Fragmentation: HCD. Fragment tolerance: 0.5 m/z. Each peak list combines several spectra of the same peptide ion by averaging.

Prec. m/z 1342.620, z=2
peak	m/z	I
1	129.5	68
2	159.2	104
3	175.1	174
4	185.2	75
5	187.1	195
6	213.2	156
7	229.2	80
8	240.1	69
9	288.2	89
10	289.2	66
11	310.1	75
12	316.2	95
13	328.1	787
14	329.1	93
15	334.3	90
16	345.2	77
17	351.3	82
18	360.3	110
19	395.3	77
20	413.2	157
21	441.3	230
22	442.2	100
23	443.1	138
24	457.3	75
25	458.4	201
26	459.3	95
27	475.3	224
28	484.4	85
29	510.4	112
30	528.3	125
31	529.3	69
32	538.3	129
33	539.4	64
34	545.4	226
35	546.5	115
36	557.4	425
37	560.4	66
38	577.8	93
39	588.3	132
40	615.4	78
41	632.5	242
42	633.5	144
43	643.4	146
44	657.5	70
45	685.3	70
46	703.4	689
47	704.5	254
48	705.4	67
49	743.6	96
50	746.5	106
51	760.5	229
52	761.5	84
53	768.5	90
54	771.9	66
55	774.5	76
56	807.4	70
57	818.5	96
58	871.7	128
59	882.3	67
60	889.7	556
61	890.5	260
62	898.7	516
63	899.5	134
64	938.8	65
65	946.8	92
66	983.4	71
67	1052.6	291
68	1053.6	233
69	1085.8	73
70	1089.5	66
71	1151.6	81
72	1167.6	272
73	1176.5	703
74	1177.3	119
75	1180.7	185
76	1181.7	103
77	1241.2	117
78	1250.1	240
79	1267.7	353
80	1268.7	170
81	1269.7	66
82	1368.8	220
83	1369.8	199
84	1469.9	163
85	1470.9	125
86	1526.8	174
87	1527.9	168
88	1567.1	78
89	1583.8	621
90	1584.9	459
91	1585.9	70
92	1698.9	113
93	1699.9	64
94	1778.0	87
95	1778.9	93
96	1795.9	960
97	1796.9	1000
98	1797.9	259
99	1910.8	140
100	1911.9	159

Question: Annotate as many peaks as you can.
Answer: 1796.9: y17 isotope, 1795.9: y17, 1176.5: y22++, 1583.8: y15, 889.7: y8, 898.7: y17++, 1584.9: y15 isotope, 1267.7: y11, 1052.6: y9, 890.5: y8 isotope, 632.5: y6, 1053.6: y9 isotope, 441.3: y4-NH3, 760.5: y7, 545.4: y5, 1368.8: y12, 458.4: y4, 1369.8: y12 isotope, 187.1: b2, 1180.7: y10, 175.1: y1, 1526.8: y14, 1268.7: y11 isotope, 1527.9: y14 isotope, 1469.9: y13, 413.2: b4-H2O, 643.4: b6-H2O, 1470.9: y13 isotope, 528.3: b5-H2O, 1698.9: y16, 746.5: a7, 159.2: a2, 1181.7: y10 isotope, 316.2: b3-H2O, 334.3: b3, 288.2: y2, 761.5: y7 isotope, 615.4: y6-NH3, 774.5: b7, 1699.9: y16 isotope

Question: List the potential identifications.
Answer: SVFPDDLDPDGGTTSQYEQSSGLLR (prob. 99%)

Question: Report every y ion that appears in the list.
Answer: y1, y2, y4, y5, y6, y7, y8, y9, y10, y11, y12, y13, y14, y15, y16, y17 and y22.

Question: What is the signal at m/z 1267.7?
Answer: At m/z 1267.7: y11, corresponding to the last 11 residues (SQYEQSSGLLR), charge 1+.

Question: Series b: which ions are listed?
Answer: b2, b3 and b7.